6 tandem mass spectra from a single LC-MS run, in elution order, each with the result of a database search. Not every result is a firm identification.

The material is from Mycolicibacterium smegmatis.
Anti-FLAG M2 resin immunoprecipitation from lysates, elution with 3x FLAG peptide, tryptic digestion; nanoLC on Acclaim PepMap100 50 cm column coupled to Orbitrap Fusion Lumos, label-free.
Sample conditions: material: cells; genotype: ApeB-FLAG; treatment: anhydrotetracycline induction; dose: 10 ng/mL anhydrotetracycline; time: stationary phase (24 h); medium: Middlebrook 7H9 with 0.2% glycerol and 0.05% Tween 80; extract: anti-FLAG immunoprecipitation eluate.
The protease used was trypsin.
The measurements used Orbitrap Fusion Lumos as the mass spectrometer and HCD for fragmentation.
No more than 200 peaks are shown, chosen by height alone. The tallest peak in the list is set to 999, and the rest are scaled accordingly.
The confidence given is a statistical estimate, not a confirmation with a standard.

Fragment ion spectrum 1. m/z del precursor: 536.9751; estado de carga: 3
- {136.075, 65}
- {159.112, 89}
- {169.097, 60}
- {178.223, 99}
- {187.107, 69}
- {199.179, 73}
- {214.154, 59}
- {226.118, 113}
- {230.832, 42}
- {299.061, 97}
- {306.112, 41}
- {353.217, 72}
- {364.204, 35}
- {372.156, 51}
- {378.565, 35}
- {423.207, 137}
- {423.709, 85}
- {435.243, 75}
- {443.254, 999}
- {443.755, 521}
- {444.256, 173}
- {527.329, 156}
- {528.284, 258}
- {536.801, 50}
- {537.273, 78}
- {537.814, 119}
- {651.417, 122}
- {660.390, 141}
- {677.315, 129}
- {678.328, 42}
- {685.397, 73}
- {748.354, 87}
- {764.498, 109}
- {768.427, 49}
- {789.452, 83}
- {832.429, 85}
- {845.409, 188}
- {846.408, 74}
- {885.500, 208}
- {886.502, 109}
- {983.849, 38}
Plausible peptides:
1. LIGKPAALPATDTQGR (highly likely, 90%)
Ion assignments: 199.179 -> a2 | 353.217 -> internal PAAL | 423.207 -> y8++ | 423.709 -> y8++ 13C | 651.417 -> b7 | 677.315 -> y6 | 748.354 -> y7 | 764.498 -> b8 | 845.409 -> y8 | 846.408 -> y8 13C

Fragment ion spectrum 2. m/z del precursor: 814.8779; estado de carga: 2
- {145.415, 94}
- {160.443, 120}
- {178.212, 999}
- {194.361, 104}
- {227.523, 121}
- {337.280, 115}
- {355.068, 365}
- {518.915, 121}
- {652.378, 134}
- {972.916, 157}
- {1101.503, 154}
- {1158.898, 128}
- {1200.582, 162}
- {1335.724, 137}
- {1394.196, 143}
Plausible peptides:
1. NGQEVDLTETMTYK (about even, 60%)
Ion assignments: 1101.503 -> y9 | 1200.582 -> y10

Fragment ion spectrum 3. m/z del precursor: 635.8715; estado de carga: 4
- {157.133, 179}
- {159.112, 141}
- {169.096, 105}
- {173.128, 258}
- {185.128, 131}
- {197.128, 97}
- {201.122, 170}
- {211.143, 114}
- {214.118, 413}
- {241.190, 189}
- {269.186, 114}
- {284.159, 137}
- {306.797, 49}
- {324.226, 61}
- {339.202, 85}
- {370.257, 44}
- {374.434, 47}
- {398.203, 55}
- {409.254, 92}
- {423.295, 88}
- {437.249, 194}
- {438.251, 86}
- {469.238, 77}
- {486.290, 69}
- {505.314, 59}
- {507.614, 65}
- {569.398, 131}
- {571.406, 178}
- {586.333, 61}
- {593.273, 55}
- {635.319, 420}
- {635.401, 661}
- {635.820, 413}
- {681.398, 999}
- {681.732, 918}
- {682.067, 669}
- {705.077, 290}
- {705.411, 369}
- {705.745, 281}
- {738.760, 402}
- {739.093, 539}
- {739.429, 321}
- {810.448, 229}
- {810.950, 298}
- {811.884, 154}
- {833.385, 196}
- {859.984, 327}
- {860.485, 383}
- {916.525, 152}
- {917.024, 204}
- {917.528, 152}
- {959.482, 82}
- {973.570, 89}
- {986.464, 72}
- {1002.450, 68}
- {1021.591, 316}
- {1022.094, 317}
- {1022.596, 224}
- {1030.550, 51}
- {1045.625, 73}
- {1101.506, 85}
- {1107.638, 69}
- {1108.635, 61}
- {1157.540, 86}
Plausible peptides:
1. AAALTAPLLVVHGDKDRLIPVAGSR (highly likely, 90%)
Ion assignments: 157.133 -> internal AL-CO | 169.096 -> internal AP | 185.128 -> internal AL | 197.128 -> internal PV | 211.143 -> internal PL | 214.118 -> b3 | 324.226 -> internal PLL | 423.295 -> internal PLLV | 507.614 -> y14+++ | 586.333 -> y6 | 681.398 -> y19+++ | 681.732 -> y19+++ 13C | 682.067 -> y19+++ 13C2 | 705.077 -> y20+++ | 705.411 -> y20+++ 13C | 705.745 -> y20+++ 13C2 | 738.760 -> y21+++ | 739.093 -> y21+++ 13C | 739.429 -> y21+++ 13C2 | 810.448 -> y15++ | 810.950 -> y15++ 13C | 859.984 -> y16++ | 860.485 -> y16++ 13C | 916.525 -> y17++ | 917.024 -> y17++ 13C | 917.528 -> y17++ 13C2 | 1021.591 -> y19++ | 1022.094 -> y19++ 13C | 1022.596 -> y19++ 13C2 | 1107.638 -> y21++

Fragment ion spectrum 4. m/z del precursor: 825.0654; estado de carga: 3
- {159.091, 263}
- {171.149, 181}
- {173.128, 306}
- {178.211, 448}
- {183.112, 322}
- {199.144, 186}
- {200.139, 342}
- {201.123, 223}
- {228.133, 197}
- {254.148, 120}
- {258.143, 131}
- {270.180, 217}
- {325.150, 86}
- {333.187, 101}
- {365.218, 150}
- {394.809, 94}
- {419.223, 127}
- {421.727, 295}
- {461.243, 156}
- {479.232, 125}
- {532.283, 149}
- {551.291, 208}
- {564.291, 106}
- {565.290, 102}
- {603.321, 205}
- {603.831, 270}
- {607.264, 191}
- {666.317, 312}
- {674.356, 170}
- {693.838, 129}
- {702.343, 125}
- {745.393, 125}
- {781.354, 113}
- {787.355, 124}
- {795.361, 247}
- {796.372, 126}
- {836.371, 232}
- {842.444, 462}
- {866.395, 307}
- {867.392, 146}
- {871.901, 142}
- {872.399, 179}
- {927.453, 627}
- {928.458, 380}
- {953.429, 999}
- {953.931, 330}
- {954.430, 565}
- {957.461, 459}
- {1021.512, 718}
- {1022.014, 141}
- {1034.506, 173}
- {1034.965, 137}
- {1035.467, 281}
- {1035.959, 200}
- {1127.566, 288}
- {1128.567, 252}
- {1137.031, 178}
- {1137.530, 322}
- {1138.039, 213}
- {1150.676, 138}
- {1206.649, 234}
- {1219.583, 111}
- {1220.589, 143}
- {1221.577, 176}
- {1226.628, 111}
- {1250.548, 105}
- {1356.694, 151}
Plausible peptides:
1. VTADDVYREGITTVSAEDFASAR (highly likely, 90%)
Ion assignments: 173.128 -> a2 | 183.112 -> b2-H2O | 201.123 -> b2 | 254.148 -> b3-H2O | 258.143 -> internal VSA | 325.150 -> y6-NH3++ | 333.187 -> y3 | 551.291 -> y5 | 666.317 -> y6 | 702.343 -> b13-H2O++ | 795.361 -> y7 | 796.372 -> y7 13C | 866.395 -> y8 | 867.392 -> y8 13C | 953.429 -> y9 | 954.430 -> y9 13C | 1137.031 -> y21++ | 1137.530 -> y21++ 13C | 1138.039 -> y21++ 13C2 | 1219.583 -> b11 | 1220.589 -> b11 13C

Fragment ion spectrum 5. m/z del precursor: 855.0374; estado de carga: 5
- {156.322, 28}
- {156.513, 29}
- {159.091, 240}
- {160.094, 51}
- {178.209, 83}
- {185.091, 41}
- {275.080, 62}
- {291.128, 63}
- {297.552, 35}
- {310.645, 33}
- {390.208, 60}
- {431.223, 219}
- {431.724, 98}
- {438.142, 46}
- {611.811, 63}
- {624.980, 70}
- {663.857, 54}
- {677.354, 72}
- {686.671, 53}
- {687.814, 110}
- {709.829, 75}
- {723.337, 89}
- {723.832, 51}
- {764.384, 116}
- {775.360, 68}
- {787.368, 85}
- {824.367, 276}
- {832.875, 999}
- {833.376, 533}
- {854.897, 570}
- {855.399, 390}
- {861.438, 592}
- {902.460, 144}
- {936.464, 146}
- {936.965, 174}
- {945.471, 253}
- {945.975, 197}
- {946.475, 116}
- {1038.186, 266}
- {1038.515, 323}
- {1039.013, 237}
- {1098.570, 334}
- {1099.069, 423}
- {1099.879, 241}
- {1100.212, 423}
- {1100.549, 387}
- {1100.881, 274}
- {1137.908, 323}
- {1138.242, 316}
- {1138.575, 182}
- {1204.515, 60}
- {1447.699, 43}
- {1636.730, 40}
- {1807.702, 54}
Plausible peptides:
1. VRVQSAESDRVVSGFANSWPSELGDRPALWIPSSSIGSAR (about even, 60%)
Ion assignments: 159.091 -> W immonium | 160.094 -> W immonium 13C | 185.091 -> internal PS | 390.208 -> y4 | 431.223 -> y9++ | 431.724 -> y9++ 13C | 663.857 -> b12++ | 677.354 -> y7 | 764.384 -> y8 | 861.438 -> y9 | 936.464 -> b18-H2O++ | 936.965 -> b18-H2O++ 13C | 945.471 -> b18++ | 945.975 -> b18++ 13C | 946.475 -> b18++ 13C2 | 1098.570 -> y21++ | 1099.069 -> y21++ 13C | 1099.879 -> b30+++ | 1100.212 -> b30+++ 13C | 1100.549 -> b30+++ 13C2 | 1100.881 -> b30+++ 13C3

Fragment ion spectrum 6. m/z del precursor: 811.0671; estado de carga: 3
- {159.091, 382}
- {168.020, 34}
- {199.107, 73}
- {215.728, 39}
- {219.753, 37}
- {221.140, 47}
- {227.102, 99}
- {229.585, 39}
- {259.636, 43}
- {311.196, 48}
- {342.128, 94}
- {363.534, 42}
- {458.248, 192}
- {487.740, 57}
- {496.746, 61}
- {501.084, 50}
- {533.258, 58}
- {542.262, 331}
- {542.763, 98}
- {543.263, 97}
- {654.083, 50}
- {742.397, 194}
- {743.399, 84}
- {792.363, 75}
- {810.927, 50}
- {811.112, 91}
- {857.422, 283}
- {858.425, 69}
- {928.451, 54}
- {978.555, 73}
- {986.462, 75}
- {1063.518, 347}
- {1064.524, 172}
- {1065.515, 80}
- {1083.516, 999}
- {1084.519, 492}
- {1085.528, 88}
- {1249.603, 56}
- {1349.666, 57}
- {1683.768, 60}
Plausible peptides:
1. KLC[Carbamidomethyl]DQFVTAWVPEDGGGIPWR (highly likely, 90%)
Ion assignments: 159.091 -> W immonium | 199.107 -> internal PE-CO | 227.102 -> internal PE | 342.128 -> internal PED | 458.248 -> y3 | 487.740 -> b8-H2O++ | 496.746 -> b8++ | 533.258 -> y10-H2O++ | 542.262 -> y10++ | 542.763 -> y10++ 13C | 543.263 -> y10++ 13C2 | 742.397 -> y7 | 743.399 -> y7 13C | 792.363 -> b6 | 857.422 -> y8 | 858.425 -> y8 13C | 986.462 -> y9 | 1063.518 -> b9 | 1064.524 -> b9 13C | 1065.515 -> y10-H2O | 1083.516 -> y10 | 1084.519 -> y10 13C | 1085.528 -> y10 13C2 | 1249.603 -> b10